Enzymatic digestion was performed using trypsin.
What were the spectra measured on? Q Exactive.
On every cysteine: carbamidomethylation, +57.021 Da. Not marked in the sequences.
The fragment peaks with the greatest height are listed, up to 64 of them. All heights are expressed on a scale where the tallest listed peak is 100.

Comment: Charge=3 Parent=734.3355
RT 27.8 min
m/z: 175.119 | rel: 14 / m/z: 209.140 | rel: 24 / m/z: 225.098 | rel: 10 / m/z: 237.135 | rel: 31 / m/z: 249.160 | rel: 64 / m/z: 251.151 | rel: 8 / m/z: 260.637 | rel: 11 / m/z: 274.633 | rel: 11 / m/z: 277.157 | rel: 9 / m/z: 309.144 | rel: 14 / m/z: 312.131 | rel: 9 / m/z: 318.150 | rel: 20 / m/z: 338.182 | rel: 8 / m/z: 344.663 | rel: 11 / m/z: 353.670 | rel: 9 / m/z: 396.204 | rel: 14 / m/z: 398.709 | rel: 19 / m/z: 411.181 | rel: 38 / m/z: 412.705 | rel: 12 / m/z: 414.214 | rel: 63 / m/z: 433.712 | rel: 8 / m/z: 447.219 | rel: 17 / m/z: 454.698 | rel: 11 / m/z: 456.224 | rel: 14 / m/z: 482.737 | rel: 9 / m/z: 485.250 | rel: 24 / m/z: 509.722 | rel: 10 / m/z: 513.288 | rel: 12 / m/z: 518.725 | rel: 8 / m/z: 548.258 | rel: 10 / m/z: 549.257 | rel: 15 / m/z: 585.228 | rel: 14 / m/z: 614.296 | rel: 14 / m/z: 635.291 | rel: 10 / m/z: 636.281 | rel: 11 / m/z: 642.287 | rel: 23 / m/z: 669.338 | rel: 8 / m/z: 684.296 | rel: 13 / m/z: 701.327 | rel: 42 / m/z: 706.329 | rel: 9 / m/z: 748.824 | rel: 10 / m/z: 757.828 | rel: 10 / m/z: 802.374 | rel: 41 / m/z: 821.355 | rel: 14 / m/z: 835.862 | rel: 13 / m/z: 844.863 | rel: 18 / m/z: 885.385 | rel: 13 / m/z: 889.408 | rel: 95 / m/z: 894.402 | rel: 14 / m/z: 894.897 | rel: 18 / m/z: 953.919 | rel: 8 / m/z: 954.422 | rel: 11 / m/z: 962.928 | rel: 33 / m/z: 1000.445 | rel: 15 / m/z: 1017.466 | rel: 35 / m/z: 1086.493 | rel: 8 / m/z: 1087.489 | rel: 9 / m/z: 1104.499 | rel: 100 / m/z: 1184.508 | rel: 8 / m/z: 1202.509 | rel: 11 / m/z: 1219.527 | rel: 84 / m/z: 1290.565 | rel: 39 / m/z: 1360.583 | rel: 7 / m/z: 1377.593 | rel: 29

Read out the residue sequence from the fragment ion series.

The precursor, m/z 734.3355 with charge state 3+, has neutral mass 2199.985 Da.

y ions in order from the C-terminus, measured from water plus a proton (19.018):
y1 175.119: +156.101 = R
y2 338.182: +163.063 = Y
y3 485.250: +147.068 = F
y4 614.296: +129.046 = E
y5 701.327: +87.031 = S
y6 802.374: +101.047 = T
y7 889.408: +87.034 = S
y8 1017.466: +128.058 = Q
y9 1104.499: +87.033 = S
y10 1219.527: +115.028 = possibly D
y11 1290.565: +71.038 = A
y12 1377.593: +87.028 = S
From the final y ion to the whole peptide (MH+): 823.40 = a gap that this step does not resolve

For the b series, read from the N-terminus and start from a proton (1.007):
b2 277.157: +276.150 = a gap (could be L/I + Y, in either order)
b3 414.214: +137.057 = H
b4 513.288: +99.074 = V

From b 513.288, y 1377.593 and the neutral mass: 311.12 = a gap that this step does not resolve

Result: <gap 276.150>HV<gap 311.12>SA<gap 115.028>SQSTSEFYR, incomplete where a mass is shown.

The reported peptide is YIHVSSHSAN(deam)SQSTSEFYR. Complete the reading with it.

YI accounts for the 276.150 gap (calc. 276.147).
SSH accounts for the 311.12 gap (calc. 311.123).
N(deam) accounts for the 115.028 gap (calc. 115.027).
The whole peptide comes to 2199.982 Da, against 2199.985 measured.

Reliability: almost certain
Assigned peaks: y1 175.119 | y2 338.182 | y3 485.250 | y4 614.296 | y5 701.327 | y6 802.374 | y7 889.408 | y8 1017.466 | y9 1104.499 | y10 1219.527 | y11 1290.565 | y12 1377.593 | y13(2+) 757.828 | y15(2+) 844.863 | y16(2+) 894.402 | y17(2+) 962.928 | y17(3+) 642.287 | b2 277.157 | b3 414.214 | b4 513.288 | b7(2+) 412.705 | b8(2+) 456.224 | b10(2+) 549.257 | y5-17 684.296 | y8-17 1000.445 | y9-18 1086.493 | y10-17 1202.509 | y13-18(2+) 748.824 | y15-18(2+) 835.862 | y16-18(2+) 885.385 | y17-18(2+) 953.919 | y17-17(2+) 954.422 | b3-18 396.204 | b6-18 669.338 | b8-18(2+) 447.219 | b9-18(2+) 482.737 | a2 249.160 | internal HV-28 209.140 | internal SH 225.098 | internal HV 237.135 | internal IH 251.151 | internal SSH 312.131 | y16(2+) M+1 894.897 | y9-18 M+1 1087.489